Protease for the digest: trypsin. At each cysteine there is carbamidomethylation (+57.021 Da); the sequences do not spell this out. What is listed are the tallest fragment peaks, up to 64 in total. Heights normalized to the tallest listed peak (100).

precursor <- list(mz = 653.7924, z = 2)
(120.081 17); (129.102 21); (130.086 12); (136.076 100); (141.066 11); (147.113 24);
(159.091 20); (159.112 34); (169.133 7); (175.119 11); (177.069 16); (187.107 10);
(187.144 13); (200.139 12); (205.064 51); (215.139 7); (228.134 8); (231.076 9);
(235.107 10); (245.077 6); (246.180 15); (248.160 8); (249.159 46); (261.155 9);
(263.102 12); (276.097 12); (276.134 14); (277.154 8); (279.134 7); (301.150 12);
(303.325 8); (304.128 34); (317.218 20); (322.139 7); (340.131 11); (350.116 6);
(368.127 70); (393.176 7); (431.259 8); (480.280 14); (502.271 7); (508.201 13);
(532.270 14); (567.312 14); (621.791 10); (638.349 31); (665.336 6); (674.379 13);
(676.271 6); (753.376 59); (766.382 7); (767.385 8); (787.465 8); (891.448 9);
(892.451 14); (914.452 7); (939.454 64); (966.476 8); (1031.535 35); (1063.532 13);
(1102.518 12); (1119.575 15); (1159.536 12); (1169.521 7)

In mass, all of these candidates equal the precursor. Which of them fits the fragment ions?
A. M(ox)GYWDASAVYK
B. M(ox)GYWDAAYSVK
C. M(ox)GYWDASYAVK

Selected: C, M(ox)GYWDASYAVK. b and y ions that find a matching peak: 10 for A, 10 for B and 12 for C.

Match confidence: 99%
Matched peaks:
  136.08 imm(Y)
  368.13 b3
  939.45 y8
  753.38 y7
  205.06 b2
  304.13 b3-CH4SO
  638.35 y6
  147.11 y1
  129.10 y1-H2O
  159.09 imm(W)
  317.22 y3
  177.07 a2
  246.18 y2
  567.31 y5
  480.28 y4
  1102.52 y9
  1159.54 y10
  130.09 y1-NH3
  340.13 a3
  141.07 b2-CH4SO
  621.79 p-CH4SO^2
  235.11 YA internal
  322.14 ASY internal
  393.18 ASYA internal
  676.27 b6-CH4SO
  350.12 b3-H2O